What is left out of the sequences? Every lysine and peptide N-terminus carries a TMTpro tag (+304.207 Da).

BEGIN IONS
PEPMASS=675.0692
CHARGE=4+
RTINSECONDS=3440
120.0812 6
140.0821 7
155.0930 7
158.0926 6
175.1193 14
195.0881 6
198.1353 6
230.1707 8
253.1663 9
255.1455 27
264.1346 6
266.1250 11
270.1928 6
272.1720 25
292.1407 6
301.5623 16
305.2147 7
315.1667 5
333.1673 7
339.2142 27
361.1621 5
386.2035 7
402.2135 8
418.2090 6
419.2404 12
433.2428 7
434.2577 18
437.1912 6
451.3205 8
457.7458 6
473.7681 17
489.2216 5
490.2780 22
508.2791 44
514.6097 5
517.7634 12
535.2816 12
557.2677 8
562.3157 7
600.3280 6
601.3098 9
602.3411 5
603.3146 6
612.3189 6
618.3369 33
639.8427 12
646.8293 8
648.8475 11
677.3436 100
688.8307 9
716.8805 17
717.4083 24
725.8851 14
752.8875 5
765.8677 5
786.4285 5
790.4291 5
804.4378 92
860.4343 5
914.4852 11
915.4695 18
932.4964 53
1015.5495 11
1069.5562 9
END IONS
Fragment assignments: 120.0812 is immonium F, 158.0926 is y1-NH3, 175.1193 is y1, 195.0881 is int GH, 255.1455 is y2-NH3, 266.1250 is int HQ, 270.1928 is int LR, 272.1720 is y2, 292.1407 is int PGH, 305.2147 is cleaved tag, 315.1667 is int QSV, 386.2035 is int SVQA, 402.2135 is y3-NH3, 419.2404 is y3, 434.2577 is b1, 437.1912 is int LRS[+79.9663], 457.7458 is y8-H2O^2+, 473.7681 is b5^2+, 490.2780 is y4, 508.2791 is b6-H3PO4^2+, 535.2816 is y9^2+, 557.2677 is b6^2+, 562.3157 is b2, 601.3098 is y5-NH3, 603.3146 is y11-H2O^2+, 612.3189 is y11^2+, 618.3369 is y5, 646.8293 is y12-H3PO4^2+, 677.3436 is b3, 688.8307 is b9-H3PO4^2+, 717.4083 is y6, 765.8677 is b11-H3PO4^2+, 786.4285 is y7-H2O, 790.4291 is b4, 804.4378 is y7, 914.4852 is y8-H2O, 915.4695 is y8-NH3, 932.4964 is y8, 1015.5495 is b6-H3PO4, 1069.5562 is y9
Possible identities:
1. EQDLRS[+79.9663]PPS[+79.9663]PGHQSVQAFPR (confidence 99%)
Modifications: phosphorylation on S6 and phosphorylation on S9
Theoretical neutral mass: 2696.2434 Da
Error: +1.6 ppm
Matched intensity: 76%
Cleavages seen: 16 of 19
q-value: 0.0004
Species: Mus musculus
Observed mass: 2696.248 Da
Order not shown by the fragments: P7-S9, P10-G11

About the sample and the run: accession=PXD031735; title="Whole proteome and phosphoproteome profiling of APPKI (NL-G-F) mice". Organism of origin: Mus musculus. Conditions of this sample: material: brain. Digestion of the proteins employed trypsin. Mass spectrometer Q Exactive HF, fragmentation HCD.